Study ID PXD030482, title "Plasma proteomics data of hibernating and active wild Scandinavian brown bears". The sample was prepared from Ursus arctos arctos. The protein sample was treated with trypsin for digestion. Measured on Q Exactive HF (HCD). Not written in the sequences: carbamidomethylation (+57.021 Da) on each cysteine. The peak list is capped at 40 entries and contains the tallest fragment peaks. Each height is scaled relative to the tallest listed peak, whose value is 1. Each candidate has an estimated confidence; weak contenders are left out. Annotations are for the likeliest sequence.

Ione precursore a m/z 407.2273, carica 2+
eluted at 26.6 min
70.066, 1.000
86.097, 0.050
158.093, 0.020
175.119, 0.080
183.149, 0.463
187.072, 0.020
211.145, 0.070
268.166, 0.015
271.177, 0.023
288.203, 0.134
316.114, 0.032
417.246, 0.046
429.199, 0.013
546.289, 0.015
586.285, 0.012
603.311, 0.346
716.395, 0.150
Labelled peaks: 175.119: y1 +R; 288.203: y2 +L; 417.246: y3 +E; 546.289: y4 +E; 603.311: y5 +G; 716.395: y6 +L; 211.145: b2 +PL; 268.166: b3 +G; 158.093: y1-NH3; 271.177: y2-NH3; 586.285: y5-NH3; 183.149: a2; 187.072: internal GE; 316.114: internal GEE; 429.199: internal LGEE; 70.066: Imm-P; 86.097: Imm-L/I
Candidate: PLGEELR
Confidence in the match: very high
Modified residues: none | Chemical formula: C35H60N10O12 | Monoisotopic mass: 812.4392 Da | Share of listed intensity explained: 100% | Bond coverage: 6 of 6 | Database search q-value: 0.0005 | Precursor neutral mass: 812.440 Da | Termini: one end was not made by the enzyme